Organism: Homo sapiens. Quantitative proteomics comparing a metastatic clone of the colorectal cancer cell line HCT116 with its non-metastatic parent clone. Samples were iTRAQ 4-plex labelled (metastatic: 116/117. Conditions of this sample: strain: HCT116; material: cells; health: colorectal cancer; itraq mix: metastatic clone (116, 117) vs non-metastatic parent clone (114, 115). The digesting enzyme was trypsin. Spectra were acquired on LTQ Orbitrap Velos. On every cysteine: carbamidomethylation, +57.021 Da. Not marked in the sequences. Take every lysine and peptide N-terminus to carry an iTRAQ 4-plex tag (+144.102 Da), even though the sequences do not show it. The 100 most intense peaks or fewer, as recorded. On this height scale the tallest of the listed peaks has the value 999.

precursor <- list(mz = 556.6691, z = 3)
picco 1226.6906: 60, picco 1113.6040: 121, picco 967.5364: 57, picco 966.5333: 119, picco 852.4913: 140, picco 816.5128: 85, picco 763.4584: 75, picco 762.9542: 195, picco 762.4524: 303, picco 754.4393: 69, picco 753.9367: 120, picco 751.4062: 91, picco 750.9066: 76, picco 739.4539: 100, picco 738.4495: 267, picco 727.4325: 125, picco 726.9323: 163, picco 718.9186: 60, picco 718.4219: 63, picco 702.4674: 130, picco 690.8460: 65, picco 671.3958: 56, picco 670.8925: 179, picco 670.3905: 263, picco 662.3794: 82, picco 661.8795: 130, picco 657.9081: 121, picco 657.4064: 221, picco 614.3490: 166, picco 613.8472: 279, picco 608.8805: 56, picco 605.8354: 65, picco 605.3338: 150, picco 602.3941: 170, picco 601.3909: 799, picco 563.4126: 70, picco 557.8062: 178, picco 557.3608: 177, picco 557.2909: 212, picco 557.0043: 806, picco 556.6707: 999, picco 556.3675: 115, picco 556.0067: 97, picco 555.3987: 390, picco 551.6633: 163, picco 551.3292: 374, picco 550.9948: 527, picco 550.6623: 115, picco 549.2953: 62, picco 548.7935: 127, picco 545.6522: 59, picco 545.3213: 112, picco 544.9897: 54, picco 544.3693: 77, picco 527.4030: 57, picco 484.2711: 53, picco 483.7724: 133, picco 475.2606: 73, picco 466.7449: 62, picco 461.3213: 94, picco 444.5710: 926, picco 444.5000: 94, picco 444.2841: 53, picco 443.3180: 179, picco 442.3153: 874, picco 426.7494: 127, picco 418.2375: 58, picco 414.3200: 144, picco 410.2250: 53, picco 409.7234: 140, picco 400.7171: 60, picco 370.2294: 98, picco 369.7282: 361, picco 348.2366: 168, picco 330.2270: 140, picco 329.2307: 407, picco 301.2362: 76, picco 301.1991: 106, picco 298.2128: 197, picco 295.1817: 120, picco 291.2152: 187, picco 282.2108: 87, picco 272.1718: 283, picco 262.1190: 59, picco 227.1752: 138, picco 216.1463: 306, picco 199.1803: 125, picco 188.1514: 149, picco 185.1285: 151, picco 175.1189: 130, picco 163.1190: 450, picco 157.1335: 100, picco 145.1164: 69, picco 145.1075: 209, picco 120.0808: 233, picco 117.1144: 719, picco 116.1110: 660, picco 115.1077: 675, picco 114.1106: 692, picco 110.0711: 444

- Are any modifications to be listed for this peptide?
  No, nothing to report.

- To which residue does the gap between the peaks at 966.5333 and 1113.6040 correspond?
  The step is 147.0707; phenylalanine (F) has residue mass 147.0684 and matches it.

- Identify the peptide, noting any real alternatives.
  1. AILIFNNHGKPR (confident, 99%)

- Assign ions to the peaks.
  110.0711 is imm. H, 114.1106 is reporter, 115.1077 is reporter, 116.1110 is reporter, 117.1144 is reporter, 120.0808 is imm. F, 175.1189 is y(1), 188.1514 is a(1), 199.1803 is IL-CO internal, 216.1463 is b(1), 227.1752 is IL internal, 262.1190 is FN internal, 272.1718 is y(2), 301.1991 is y(4)++, 301.2362 is a(2), 329.2307 is b(2), 330.2270 is GK internal, 369.7282 is y(5)++, 370.2294 is y(5)++ isotope, 414.3200 is a(3), 418.2375 is y(6)-NH3++, 426.7494 is y(6)++, 442.3153 is b(3), 443.3180 is b(3) isotope, 475.2606 is y(7)-NH3++, 483.7724 is y(7)++, 484.2711 is y(7)++ isotope, 544.3693 is y(3), 548.7935 is y(8)-NH3++, 549.2953 is y(8)-NH3++ isotope, 550.6623 is parent-H2O+++, 550.9948 is parent-NH3+++, 551.3292 is parent-NH3+++ isotope, 551.6633 is parent-NH3+++ 2nd isotope, 556.6707 is parent+++, 557.0043 is parent+++ isotope, 601.3909 is y(4), 602.3941 is y(4) isotope, 605.3338 is y(9)-NH3++, 605.8354 is y(9)-NH3++ isotope, 613.8472 is y(9)++, 614.3490 is y(9)++ isotope, 661.8795 is y(10)-NH3++, 662.3794 is y(10)-NH3++ isotope, 670.3905 is y(10)++, 670.8925 is y(10)++ isotope, 671.3958 is y(10)++ 2nd isotope, 702.4674 is b(5), 718.4219 is y(11)-NH3++, 718.9186 is y(11)-NH3++ isotope, 726.9323 is y(11)++, 727.4325 is y(11)++ isotope, 738.4495 is y(5), 739.4539 is y(5) isotope, 816.5128 is b(6), 852.4913 is y(6), 966.5333 is y(7), 967.5364 is y(7) isotope, 1113.6040 is y(8), 1226.6906 is y(9)

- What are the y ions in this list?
  y1, y2, y3, y4, y5, y6, y7, y8, y9, y10 and y11.

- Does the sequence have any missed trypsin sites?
  There are none.

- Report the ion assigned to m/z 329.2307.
  That peak, m/z 329.2307, is b(2): the first 2 residues (AI), charge 1+.